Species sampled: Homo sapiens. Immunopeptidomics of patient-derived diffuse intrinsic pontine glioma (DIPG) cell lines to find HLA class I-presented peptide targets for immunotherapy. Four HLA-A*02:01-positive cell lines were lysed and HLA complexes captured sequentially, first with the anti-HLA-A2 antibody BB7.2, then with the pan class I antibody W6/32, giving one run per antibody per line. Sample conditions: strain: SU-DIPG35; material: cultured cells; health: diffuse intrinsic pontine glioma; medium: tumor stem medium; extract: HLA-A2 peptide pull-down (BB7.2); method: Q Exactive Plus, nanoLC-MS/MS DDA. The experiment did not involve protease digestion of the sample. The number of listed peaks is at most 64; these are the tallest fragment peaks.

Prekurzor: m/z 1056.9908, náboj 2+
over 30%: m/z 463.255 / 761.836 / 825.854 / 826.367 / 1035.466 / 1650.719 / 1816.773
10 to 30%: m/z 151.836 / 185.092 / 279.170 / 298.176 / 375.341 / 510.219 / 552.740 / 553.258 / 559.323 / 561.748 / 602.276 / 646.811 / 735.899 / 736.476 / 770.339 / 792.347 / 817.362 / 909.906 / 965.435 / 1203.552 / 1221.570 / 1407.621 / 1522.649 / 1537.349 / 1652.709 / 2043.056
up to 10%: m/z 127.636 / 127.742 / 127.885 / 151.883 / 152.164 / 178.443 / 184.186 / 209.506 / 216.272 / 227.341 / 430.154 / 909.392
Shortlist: {"(ac)-AEHGAHFTAASVADDQPSIF": "90%"}
Calculated monoisotopic mass: 2111.9548 Da
Precursor mass error: +5.8 ppm
Explained intensity: 65%
Residues whose order the peaks leave open: A1-F7, T8-A10, P17-S18, I19-F20
Assigned peaks: 279.170 [y2] | 463.255 [y4] | 792.347 [b7] | 1035.466 [b10] | 561.748 [b11++] | 1221.570 [b12] | 646.811 [b13++] | 1407.621 [b14] | 1522.649 [b15] | 761.836 [b15++] | 1650.719 [b16] | 825.854 [b16++] | 552.740 [b11-H2O++] | 1203.552 [b12-H2O] | 602.276 [b12-H2O++] | 817.362 [b16-NH3++] | 1816.773 [b18-H2O] | 909.392 [b18-NH3++] | 965.435 [b19-H2O++] | 185.092 [int PS] | 298.176 [int PSI] | 430.154 [int ADDQ]